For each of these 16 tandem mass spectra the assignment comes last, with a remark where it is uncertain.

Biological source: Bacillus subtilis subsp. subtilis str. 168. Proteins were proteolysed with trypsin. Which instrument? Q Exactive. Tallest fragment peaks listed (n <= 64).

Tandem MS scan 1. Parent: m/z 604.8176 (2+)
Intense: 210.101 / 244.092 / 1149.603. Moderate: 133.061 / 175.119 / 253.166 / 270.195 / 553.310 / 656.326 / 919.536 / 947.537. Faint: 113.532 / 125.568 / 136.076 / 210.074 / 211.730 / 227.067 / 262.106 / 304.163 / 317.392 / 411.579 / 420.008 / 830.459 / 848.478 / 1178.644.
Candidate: LRPGEPPTVEN (99%)
PTMs: none
Intensity explained: 47%
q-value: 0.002
Organism: Bacillus subtilis
Fragment annotation: 133.061 [y1], 262.106 [y2], 656.326 [y6], 270.195 [b2], 553.310 [b5], 848.478 [b8], 947.537 [b9], 244.092 [y2-H2O], 253.166 [b2-NH3], 830.459 [b8-H2O], 919.536 [a9]

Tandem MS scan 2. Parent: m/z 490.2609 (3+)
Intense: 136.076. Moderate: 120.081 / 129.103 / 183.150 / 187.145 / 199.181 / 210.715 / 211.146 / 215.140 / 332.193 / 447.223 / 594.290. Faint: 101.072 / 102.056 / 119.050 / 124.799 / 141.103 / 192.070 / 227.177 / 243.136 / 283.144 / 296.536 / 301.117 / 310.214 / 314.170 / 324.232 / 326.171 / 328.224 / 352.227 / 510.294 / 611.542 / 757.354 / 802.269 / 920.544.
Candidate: TILLEAAYFN(deam)GQK (99%)
PTMs: deamidation on N10
Intensity explained: 73%
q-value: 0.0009
Organism: Bacillus subtilis
Fragment annotation: 332.193 [y3], 447.223 [y4], 594.290 [y5], 757.354 [y6], 215.140 [b2], 328.224 [b3], 129.103 [y1-H2O], 310.214 [b3-H2O], 187.145 [a2], 199.181 [int(IL-CO)], 227.177 [int(IL)], 243.136 [int(LE)], 301.117 [int(N(deam)GQ)], 314.170 [int(LEA)], 101.072 [immonium Q], 102.056 [immonium E], 120.081 [immonium F], 136.076 [immonium Y]

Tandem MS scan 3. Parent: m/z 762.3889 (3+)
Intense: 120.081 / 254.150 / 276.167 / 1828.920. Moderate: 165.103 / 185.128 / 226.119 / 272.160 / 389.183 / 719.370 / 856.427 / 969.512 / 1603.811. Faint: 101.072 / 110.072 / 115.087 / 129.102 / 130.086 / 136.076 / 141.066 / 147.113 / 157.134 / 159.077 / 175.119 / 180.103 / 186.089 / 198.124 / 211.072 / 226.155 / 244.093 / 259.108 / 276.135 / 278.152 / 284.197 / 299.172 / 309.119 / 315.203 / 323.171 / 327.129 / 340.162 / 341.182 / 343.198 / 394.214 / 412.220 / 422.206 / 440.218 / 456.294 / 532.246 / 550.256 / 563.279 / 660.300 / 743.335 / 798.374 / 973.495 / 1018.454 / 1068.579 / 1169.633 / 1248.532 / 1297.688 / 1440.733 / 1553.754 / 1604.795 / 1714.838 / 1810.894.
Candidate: GTLANPQYE(me)QTVIHGVATDTR (90%)
PTMs: methylation on E9
Intensity explained: 65%
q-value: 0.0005
Organism: Bacillus subtilis
Fragment annotation: 175.119 [y1], 276.167 [y2], 563.279 [y5], 719.370 [y7], 856.427 [y8], 969.512 [y9], 1068.579 [y10], 1169.633 [y11], 1297.688 [y12], 1440.733 [y13], 1603.811 [y14], 1828.920 [y16], 159.077 [b2], 272.160 [b3], 343.198 [b4], 1714.838 [y15-NH3], 1810.894 [y16-H2O], 141.066 [b2-H2O], 254.150 [b3-H2O], 440.218 [b5-NH3], 315.203 [a4], 157.134 [int(LA-CO)], 185.128 [int(LA)], 186.089 [int(AN)], 198.124 [int(PQ-CO)], 226.119 [int(PQ)], 299.172 [int(LAN)], 340.162 [int(NPQ)], 389.183 [int(PQY)], 660.300 [int(PQYE(me)Q)], 101.072 [immonium Q], 110.072 [immonium H], 136.076 [immonium Y]

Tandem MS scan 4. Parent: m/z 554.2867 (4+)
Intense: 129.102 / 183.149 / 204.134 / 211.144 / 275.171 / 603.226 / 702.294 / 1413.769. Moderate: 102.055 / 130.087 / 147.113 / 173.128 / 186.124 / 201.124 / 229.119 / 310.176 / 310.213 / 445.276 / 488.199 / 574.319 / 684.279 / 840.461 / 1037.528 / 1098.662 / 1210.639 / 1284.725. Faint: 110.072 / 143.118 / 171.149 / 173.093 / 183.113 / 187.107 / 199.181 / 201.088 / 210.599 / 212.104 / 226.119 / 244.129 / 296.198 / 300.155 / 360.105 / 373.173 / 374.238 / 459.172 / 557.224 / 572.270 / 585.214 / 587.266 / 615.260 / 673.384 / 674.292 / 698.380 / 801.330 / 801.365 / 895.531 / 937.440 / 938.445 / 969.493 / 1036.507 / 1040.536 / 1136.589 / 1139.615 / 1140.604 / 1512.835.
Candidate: DKEDDVVEADIRGVVEAVAGK (85%)
PTMs: none
Intensity explained: 70%
Fragment annotation: 147.113 [y1], 204.134 [y2], 275.171 [y3], 374.238 [y4], 445.276 [y5], 574.319 [y6], 673.384 [y7], 1098.662 [y11], 1284.725 [y13], 1413.769 [y14], 1512.835 [y15], 244.129 [b2], 373.173 [b3], 488.199 [b4], 603.226 [b5], 702.294 [b6], 801.365 [b7], 129.102 [y1-H2O], 130.087 [y1-NH3], 186.124 [y2-H2O], 187.107 [y2-NH3], 698.380 [y14-H2O++], 226.119 [b2-H2O], 585.214 [b5-H2O], 684.279 [b6-H2O], 173.093 [int(EA-CO)], 201.088 [int(EA)], 201.124 [int(VE-CO)], 229.119 [int(VE)], 300.155 [int(VEA)], 360.105 [int(EDD)], 459.172 [int(EDDV)], 102.055 [immonium E]

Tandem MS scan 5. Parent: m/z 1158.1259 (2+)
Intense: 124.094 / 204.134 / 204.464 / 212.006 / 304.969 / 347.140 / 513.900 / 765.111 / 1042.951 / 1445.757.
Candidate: M(ox)QAYKLDAFQVVADAKVTLGK as its M+3 isotope (50%)
Fragment annotation: 204.134 [y2], 347.140 [b3]

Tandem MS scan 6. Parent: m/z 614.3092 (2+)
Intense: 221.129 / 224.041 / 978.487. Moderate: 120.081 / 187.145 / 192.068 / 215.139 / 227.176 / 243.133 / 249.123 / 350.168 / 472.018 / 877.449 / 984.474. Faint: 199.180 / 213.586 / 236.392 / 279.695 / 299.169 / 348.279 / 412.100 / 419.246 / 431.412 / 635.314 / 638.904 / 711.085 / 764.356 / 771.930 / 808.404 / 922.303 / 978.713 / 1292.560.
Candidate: TFTLESEPFR as its M+1 isotope (99%)
PTMs: none
Intensity explained: 49%
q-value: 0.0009
Fragment annotation: 635.314 [y5], 764.356 [y6], 978.487 [y8], 249.123 [b2], 350.168 [b3], 221.129 [a2], 187.145 [int(TL-CO)], 215.139 [int(TL)], 243.133 [int(LE)], 120.081 [immonium F]

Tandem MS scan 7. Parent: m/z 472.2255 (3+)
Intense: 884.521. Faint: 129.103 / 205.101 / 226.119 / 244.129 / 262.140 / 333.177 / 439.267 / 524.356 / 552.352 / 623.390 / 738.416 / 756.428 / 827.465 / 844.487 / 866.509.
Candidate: none found

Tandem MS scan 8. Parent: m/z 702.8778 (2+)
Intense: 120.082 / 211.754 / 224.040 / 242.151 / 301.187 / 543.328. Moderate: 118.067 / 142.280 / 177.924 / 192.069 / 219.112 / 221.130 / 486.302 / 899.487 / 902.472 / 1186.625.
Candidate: FASSLDQIGPITR (90%)
PTMs: none
Intensity explained: 37%
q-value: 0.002
Organism: Bacillus subtilis
Fragment annotation: 486.302 [y4], 543.328 [y5], 899.487 [y8], 1186.625 [y11], 219.112 [b2], 120.082 [immonium F]

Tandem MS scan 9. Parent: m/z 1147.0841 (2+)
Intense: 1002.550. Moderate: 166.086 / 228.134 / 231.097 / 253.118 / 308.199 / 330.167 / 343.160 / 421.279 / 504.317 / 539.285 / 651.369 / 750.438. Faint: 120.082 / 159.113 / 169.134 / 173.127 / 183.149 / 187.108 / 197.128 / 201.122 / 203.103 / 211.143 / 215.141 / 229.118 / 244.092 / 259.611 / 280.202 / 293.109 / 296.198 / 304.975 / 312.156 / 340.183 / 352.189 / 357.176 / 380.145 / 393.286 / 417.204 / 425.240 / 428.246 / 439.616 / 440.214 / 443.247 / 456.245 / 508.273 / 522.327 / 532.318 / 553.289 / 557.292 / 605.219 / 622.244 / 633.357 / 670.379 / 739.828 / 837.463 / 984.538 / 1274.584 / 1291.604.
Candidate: VQDLTISYENQPPLLTEVSF (90%)
PTMs: none
Intensity explained: 78%
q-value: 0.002
Organism: Bacillus subtilis
Fragment annotation: 166.086 [y1], 253.118 [y2], 352.189 [y3], 1002.550 [y9], 228.134 [b2], 343.160 [b3], 456.245 [b4], 557.292 [b5], 670.379 [b6], 1291.604 [b11], 984.538 [y9-H2O], 539.285 [b5-H2O], 1274.584 [b11-NH3], 159.113 [int(VS-CO)], 173.127 [int(IS-CO)], 183.149 [int(PL-CO)], 187.108 [int(VS)], 197.128 [int(LT-H2O)], 201.122 [int(IS)], 203.103 [int(TE-CO)], 211.143 [int(PL)], 215.141 [int(LT)], 229.118 [int(DL)], 231.097 [int(TE)], 244.092 [int(QD)], 308.199 [int(PPL)], 312.156 [int(DLT-H2O)], 330.167 [int(DLT)], 357.176 [int(QDL)], 380.145 [int(SYE)], 421.279 [int(PPLL)], 443.247 [int(DLTI)], 522.327 [int(PPLLT)], 651.369 [int(PPLLTE)], 120.082 [immonium F]

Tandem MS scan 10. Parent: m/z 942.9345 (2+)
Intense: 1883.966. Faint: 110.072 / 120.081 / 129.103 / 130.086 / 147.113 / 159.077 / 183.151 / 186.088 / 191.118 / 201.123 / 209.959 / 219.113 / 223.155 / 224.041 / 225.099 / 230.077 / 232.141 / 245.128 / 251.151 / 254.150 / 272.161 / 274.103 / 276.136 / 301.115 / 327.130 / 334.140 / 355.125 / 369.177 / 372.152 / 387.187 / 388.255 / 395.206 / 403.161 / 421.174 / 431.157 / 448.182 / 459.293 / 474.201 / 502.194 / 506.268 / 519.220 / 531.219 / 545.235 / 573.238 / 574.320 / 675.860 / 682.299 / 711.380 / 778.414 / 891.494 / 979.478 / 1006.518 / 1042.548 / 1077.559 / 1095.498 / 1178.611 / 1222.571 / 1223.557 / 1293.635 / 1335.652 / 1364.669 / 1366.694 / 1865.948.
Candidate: TGDAGFIQDGQIFC[+71.0371]QGR as its M+1 isotope (50%); else TGDAGFIQDGQIFC[+71.0371]Q[+0.9840]GR (10%)
Fragment annotation for the first candidate: 232.141 [y2], 979.478 [y8], 1222.571 [y10], 1335.652 [y11], 159.077 [b2], 274.103 [b3], 327.130 [b4-H2O], 531.219 [b6-H2O], 120.081 [immonium F]

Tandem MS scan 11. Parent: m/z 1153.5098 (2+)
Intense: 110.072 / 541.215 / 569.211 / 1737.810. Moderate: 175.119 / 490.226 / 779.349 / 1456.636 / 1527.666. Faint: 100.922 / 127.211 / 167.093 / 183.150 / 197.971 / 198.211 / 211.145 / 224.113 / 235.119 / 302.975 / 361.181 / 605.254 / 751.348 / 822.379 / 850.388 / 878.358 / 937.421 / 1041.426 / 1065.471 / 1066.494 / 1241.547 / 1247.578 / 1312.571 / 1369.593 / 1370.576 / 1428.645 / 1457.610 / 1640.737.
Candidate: YN(-nh3)GGGHPLASGASIYSWDEADR (70%)
Fragment annotation: 175.119 [y1], 361.181 [y3], 490.226 [y4], 605.254 [y5], 878.358 [y7], 1041.426 [y8], 1241.547 [y10], 1312.571 [y11], 1369.593 [y12], 1456.636 [y13], 1527.666 [y14], 1640.737 [y15], 1737.810 [y16], 569.211 [b6], 779.349 [b8], 850.388 [b9], 937.421 [b10], 1065.471 [b12], 1428.645 [b15], 1247.578 [b14-H2O], 541.215 [a6], 751.348 [a8], 183.150 [int(PL-CO)], 211.145 [int(PL)], 235.119 [int(HP)], 110.072 [immonium H]

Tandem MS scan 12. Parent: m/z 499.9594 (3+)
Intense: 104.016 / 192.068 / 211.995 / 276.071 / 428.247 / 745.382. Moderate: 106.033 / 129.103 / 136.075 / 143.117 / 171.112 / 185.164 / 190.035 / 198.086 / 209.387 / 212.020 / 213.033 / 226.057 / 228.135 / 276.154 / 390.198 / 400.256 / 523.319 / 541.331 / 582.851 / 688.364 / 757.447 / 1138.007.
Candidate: unidentified

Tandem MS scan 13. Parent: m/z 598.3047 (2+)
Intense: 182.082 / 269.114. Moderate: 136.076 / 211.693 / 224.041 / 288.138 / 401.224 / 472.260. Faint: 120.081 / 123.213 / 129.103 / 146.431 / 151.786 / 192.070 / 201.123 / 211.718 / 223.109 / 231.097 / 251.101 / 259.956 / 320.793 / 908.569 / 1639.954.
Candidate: LC[+71.0371]IAPTGSISY (90%)
Organism: Bacillus subtilis
Fragment annotation: 182.082 [y1], 269.114 [y2], 288.138 [b2], 401.224 [b3], 472.260 [b4], 251.101 [y2-H2O], 201.123 [int(SI)], 136.076 [immonium Y]

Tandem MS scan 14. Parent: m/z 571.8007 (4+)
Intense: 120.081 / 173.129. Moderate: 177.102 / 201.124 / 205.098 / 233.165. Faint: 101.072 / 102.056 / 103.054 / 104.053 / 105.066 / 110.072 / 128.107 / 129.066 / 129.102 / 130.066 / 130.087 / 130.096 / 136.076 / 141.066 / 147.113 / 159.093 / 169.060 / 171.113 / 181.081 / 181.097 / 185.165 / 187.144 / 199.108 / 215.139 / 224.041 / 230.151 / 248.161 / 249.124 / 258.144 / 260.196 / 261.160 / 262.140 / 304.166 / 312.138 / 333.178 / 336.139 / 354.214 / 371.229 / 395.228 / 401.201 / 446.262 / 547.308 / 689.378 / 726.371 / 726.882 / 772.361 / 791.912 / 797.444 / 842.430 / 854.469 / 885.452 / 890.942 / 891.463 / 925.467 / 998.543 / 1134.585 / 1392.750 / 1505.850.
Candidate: SIGFVPTMGFLHE(me)GHLTLADK (85%)
PTMs: methylation on E13
Intensity explained: 81%
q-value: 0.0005
Organism: Bacillus subtilis
Fragment annotation: 147.113 [y1], 262.140 [y2], 333.178 [y3], 446.262 [y4], 547.308 [y5], 797.444 [y7], 854.469 [y8], 1134.585 [y10], 791.912 [y14++], 842.430 [y15++], 890.942 [y16++], 201.124 [b2], 258.144 [b3], 129.102 [y1-H2O], 130.087 [y1-NH3], 173.129 [a2], 230.151 [a3], 171.113 [int(IG)], 177.102 [int(GF-CO)], 181.097 [int(PT-H2O)], 187.144 [int(LT-CO)], 199.108 [int(PT)], 205.098 [int(GF)], 215.139 [int(LT)], 233.165 [int(FL-CO)], 261.160 [int(FL)], 304.166 [int(GFV)], 336.139 [int(MGF)], 401.201 [int(TLAD)], 104.053 [immonium M], 110.072 [immonium H], 120.081 [immonium F]

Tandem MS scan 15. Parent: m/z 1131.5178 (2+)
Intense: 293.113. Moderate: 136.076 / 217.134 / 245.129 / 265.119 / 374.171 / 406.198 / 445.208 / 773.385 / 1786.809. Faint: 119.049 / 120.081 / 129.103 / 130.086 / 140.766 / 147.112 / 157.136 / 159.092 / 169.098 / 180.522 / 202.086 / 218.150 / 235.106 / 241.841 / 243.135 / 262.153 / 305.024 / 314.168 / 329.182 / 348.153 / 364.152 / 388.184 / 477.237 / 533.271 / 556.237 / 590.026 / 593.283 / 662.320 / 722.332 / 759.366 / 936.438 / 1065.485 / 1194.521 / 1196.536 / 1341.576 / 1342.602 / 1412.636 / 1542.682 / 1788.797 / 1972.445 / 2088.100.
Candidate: YELAPFEAFEEYPE(me)WEAK (60%); else YELAPFEAFEE(me)YPEWEAK (10%)
Fragment annotation for the first candidate: 147.112 [y1], 218.150 [y2], 533.271 [y4], 773.385 [y6], 936.438 [y7], 1065.485 [y8], 1194.521 [y9], 1412.636 [y11], 293.113 [b2], 406.198 [b3], 477.237 [b4], 129.103 [y1-H2O], 130.086 [y1-NH3], 329.182 [y3-H2O], 388.184 [b3-H2O], 265.119 [a2], 169.098 [int(AP)], 217.134 [int(PF-CO)], 243.135 [int(EL)], 245.129 [int(PF)], 314.168 [int(ELA)], 348.153 [int(FEA)], 374.171 [int(PFE)], 445.208 [int(APFE)], 556.237 [int(PE(me)WE)], 120.081 [immonium F], 136.076 [immonium Y], 159.092 [immonium W]

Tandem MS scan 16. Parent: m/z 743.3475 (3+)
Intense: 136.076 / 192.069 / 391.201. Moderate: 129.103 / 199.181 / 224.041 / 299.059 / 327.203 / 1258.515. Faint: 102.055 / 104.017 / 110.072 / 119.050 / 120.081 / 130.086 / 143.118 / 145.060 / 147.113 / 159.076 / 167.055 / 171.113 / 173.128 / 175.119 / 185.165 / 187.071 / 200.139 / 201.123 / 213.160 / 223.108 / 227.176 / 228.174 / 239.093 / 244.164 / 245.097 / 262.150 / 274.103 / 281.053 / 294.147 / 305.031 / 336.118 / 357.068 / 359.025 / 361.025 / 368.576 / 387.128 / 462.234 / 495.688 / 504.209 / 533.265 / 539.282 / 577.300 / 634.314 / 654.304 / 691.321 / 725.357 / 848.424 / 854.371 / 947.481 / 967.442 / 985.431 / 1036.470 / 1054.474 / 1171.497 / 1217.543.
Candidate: GLTGGHSEDLSYYGDVSVPM(ox)K (98%)
PTMs: oxidation on M20
Intensity explained: 42%
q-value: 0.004
Organism: Bacillus subtilis
Fragment annotation: 147.113 [y1], 294.147 [y2], 391.201 [y3], 577.300 [y5], 848.424 [y8], 171.113 [b2], 854.371 [b9], 967.442 [b10], 1054.474 [b11], 1217.543 [b12], 129.103 [y1-H2O], 130.086 [y1-NH3], 327.203 [y3-CH4SO], 947.481 [y9-CH4SO], 1036.470 [b11-H2O], 143.118 [a2], 244.164 [a3], 336.118 [int(YGD)], 102.055 [immonium E], 110.072 [immonium H], 136.076 [immonium Y]